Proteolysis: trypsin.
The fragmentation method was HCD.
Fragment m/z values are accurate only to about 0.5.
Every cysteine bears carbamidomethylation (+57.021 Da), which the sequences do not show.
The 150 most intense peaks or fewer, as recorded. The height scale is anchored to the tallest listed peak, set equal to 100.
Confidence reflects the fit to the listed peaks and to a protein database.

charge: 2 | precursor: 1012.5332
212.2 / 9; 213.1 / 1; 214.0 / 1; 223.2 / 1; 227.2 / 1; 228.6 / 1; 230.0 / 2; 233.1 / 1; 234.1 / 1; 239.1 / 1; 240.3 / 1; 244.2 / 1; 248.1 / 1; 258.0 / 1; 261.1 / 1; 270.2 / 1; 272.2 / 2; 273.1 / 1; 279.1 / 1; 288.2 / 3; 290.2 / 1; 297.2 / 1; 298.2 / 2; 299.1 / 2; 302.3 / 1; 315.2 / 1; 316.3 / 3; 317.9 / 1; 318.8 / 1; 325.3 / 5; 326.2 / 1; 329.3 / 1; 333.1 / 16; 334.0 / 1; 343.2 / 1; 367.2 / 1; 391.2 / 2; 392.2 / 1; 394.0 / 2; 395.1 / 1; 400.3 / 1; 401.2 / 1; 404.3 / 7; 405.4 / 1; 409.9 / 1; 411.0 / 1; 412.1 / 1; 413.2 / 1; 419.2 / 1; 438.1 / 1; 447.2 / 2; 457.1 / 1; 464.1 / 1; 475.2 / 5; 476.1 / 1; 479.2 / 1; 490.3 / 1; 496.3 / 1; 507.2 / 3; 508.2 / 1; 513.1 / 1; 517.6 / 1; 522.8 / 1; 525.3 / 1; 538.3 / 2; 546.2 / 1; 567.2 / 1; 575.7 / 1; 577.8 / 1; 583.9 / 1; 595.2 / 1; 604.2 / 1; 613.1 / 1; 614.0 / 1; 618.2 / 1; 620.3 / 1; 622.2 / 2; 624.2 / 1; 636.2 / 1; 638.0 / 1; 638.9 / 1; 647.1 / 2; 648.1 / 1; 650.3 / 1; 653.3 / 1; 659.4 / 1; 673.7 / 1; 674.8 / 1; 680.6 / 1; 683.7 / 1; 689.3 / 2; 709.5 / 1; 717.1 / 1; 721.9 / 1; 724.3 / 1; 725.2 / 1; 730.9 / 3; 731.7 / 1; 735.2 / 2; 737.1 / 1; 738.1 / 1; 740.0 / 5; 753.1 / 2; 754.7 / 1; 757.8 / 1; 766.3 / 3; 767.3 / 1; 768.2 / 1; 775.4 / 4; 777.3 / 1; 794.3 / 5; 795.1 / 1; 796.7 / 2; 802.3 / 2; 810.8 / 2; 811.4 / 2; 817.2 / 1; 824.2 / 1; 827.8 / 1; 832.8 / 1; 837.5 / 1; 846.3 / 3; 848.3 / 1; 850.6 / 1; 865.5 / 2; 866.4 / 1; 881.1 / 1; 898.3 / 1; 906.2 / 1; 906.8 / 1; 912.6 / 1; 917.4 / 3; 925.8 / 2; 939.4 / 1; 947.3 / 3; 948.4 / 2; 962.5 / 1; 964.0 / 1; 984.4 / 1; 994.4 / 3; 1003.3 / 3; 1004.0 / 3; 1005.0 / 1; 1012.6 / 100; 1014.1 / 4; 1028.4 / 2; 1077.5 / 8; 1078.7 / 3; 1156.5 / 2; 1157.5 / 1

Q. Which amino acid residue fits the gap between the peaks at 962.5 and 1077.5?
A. The peaks are 115.0 apart, matching aspartate (D) with residue mass 115.0.

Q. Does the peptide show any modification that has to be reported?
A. None.

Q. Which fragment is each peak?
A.
y2: 333.1
b2: 212.2
b10: 1077.5
y3: 404.3
b7: 794.3
b14++: 740.0
y4: 475.2
b3: 325.3
y9: 947.3
p-H2O++: 1003.3
b10 isotope: 1078.7
b5-H2O: 507.2
y9 isotope: 948.4
b4-H2O: 394.0
a3: 297.2
y4 isotope: 476.1
y2-H2O: 315.2
y18++: 964.0
y5: 546.2
b9: 962.5
b5: 525.3
y3 isotope: 405.4
b6-H2O: 620.3

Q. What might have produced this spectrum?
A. PNLSLIRPADGNETAAAWK
Probability: 0.99

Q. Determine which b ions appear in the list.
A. b2, b3, b5, b7, b9, b10 and b14.

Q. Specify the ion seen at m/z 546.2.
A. m/z 546.2, ion y5, the last 5 residues (AAAWK), charge 1+.

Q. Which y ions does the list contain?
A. y2, y3, y4, y5, y9 and y18.